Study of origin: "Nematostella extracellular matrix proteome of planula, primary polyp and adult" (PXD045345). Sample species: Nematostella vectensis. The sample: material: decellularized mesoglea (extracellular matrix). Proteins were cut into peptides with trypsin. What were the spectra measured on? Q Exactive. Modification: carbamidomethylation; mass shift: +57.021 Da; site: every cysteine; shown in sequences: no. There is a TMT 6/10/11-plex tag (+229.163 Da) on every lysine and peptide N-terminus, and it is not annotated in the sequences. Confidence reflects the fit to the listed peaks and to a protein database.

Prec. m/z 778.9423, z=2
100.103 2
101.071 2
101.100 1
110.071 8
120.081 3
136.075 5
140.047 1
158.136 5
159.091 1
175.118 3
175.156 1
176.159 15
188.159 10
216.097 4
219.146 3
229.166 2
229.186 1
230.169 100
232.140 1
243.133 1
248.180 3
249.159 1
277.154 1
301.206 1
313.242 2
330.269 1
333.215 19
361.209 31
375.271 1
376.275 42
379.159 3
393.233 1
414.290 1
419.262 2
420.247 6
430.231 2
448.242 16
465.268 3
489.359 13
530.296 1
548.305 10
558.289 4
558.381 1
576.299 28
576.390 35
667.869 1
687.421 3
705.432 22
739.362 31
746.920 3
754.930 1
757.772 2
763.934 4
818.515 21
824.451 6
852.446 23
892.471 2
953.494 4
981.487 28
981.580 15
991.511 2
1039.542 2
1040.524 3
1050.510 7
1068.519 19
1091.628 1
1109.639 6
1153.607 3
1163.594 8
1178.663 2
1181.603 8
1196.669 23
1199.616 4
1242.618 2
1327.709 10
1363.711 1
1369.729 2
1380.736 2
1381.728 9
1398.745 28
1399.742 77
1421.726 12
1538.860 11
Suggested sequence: MSQYLESLK (firm, 99%)
PTMs: only the fixed ones
Chemical formula: C64[13C]8H119N13[15N]2O20S
Cleavages seen: 8 of 8
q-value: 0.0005
From protein: NADH-cytochrome b5 reductase (NEMVEDRAFT_v1g167869, A7S8X8)
Position in protein: 128-136
Organism: Nematostella vectensis
Precursor neutral mass: 1555.870 Da
Stretches of unproven order: none
Annotation:
  101.071 imm(Q)
  136.075 imm(Y)
  216.097 internal-SQ
  230.169 whole tag
  243.133 internal-LE
  249.159 internal-YL-CO
  277.154 internal-YL
  333.215 a1+
  361.209 b1+
  376.275 y1+
  379.159 internal-SQY
  420.247 a2+
  430.231 b2-H2O+
  448.242 b2+
  489.359 y2+
  548.305 a3+
  558.289 b3-H2O+
  558.381 y3-H2O+
  576.299 b3+
  576.390 y3+
  687.421 y4-H2O+
  705.432 y4+
  739.362 b4+
  818.515 y5+
  824.451 a5+
  852.446 b5+
  953.494 a6+
  981.487 b6+
  981.580 y6+
  1040.524 a7+
  1050.510 b7-H2O+
  1068.519 b7+
  1091.628 y7-H2O+
  1109.639 y7+
  1153.607 a8+
  1163.594 b8-H2O+
  1178.663 y8-H2O+
  1181.603 b8+
  1196.669 y8+